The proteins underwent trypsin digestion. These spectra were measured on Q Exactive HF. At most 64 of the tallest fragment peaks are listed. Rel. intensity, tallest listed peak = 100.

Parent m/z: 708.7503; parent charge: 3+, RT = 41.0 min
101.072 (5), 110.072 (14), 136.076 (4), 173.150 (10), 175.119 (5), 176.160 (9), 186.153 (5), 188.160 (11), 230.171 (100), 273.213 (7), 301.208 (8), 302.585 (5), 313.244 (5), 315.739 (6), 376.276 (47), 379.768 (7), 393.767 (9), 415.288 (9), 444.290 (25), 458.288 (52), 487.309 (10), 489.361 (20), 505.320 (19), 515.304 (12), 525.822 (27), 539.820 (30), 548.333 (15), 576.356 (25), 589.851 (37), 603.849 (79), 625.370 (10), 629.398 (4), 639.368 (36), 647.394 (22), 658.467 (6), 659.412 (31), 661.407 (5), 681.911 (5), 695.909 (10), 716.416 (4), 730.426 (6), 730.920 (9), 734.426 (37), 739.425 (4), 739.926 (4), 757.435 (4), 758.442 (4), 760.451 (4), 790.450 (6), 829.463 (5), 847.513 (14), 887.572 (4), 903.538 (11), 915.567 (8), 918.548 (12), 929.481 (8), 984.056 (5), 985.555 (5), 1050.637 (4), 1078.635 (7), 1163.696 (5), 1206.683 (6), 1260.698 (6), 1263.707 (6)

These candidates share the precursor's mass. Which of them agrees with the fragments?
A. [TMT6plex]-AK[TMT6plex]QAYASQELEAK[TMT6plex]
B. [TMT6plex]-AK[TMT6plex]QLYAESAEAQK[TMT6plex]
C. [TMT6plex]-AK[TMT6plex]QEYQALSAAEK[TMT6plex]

Pick C, [TMT6plex]-AK[TMT6plex]QEYQALSAAEK[TMT6plex].

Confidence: 99%
Peaks accounted for:
imm. Q	101.072
imm. Y	136.076
cleaved tag	230.171
a1	273.213
b1	301.208
y1	376.276
b3^2+	393.767
b4^2+	458.288
y2-18	487.309
y2	505.320
b5^2+	539.820
y3	576.356
b6^2+	603.849
b7^2+	639.368
y4	647.394
b2	658.467
b8^2+	695.909
y5-18	716.416
b9-18^2+	730.426
b9-17^2+	730.920
y5	734.426
b9^2+	739.425
b9^2+ iso1	739.926
y6	847.513
a4	887.572
b4	915.567
y7	918.548
a5	1050.637
b5	1078.635
b6	1206.683
b7-17	1260.698